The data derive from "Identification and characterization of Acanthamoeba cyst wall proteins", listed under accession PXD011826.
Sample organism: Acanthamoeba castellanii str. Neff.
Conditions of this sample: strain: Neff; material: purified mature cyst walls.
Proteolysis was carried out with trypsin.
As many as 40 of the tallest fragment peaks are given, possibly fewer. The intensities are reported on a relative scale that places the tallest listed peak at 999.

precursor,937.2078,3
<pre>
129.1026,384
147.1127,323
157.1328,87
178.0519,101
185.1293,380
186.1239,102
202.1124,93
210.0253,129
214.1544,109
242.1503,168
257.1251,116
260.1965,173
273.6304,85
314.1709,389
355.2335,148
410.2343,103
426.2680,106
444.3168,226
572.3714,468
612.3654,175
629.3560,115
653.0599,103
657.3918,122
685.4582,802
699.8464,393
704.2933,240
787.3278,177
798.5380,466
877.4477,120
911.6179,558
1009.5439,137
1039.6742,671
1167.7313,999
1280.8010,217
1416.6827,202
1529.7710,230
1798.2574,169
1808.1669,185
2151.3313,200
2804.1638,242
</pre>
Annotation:
| m/z | ion |
|---|---|
| 147.1127 | y1+ +K |
| 260.1965 | y2+ +I |
| 444.3168 | y4+ +AL |
| 572.3714 | y5+ +Q |
| 685.4582 | y6+ +L |
| 798.5380 | y7+ +I |
| 911.6179 | y8+ +L |
| 1039.6742 | y9+ +Q |
| 1167.7313 | y10+ +Q |
| 1280.8010 | y11+ +L |
| 185.1293 | b2+ +LA |
| 314.1709 | b3+ +E |
| 612.3654 | b6+ +LGK |
| 1416.6827 | b13+ |
| 1529.7710 | b14+ +L |
| 129.1026 | y1-H2O+ |
| 699.8464 | b13-H2O++ |
| 877.4477 | b16-NH3++ |
| 157.1328 | a2+ |
| 186.1239 | GK internal |
| 355.2335 | LLQ internal |
| 426.2680 | ILQA internal |
Potential peptides: {"LAELGKPGQEYETLLQQLILQALIK": 0.99}
PTMs: none
Error: +0.5 ppm
Share of listed intensity explained: 75%
Taxon: Acanthamoeba castellanii